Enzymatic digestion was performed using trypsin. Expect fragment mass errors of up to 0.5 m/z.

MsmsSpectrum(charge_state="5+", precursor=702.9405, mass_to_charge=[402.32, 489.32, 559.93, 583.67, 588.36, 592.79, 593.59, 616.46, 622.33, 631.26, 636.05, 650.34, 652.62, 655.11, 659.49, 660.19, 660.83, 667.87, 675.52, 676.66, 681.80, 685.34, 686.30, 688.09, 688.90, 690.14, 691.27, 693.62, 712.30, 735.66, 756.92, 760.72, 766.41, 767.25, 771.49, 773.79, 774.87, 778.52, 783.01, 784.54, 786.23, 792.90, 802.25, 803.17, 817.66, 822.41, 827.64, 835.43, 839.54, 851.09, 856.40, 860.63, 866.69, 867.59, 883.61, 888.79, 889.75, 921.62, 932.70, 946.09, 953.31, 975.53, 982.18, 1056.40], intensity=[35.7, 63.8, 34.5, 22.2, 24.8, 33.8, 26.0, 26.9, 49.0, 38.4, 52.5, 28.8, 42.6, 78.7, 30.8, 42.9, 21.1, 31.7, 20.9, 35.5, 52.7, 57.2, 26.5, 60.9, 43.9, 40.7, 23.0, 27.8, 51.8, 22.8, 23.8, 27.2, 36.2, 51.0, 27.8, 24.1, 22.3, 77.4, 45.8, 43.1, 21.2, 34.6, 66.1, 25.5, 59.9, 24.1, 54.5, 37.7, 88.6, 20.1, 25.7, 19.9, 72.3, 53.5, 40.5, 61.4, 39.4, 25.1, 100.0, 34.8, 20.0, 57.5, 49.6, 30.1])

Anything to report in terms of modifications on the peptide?
Yes, it bears carbamidomethylation on C12.

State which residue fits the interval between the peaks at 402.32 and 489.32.
The match is serine (S): gap 87.00, residue mass 87.03.

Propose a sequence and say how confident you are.
EQHGKDESYHVC[Carbamidomethyl]APPQVVAFAESVEQVSGVAR - 0.99

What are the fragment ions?
402.32 → y4
489.32 → y5
588.36 → y6
771.49 → b13^2
888.79 → y17^2
932.70 → b16^2 or b25^3
982.18 → b17^2

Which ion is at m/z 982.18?
You are looking at b17^2 at m/z 982.18, which corresponds to the first 17 residues (EQHGKDESYHVCAPPQV), charge 2+.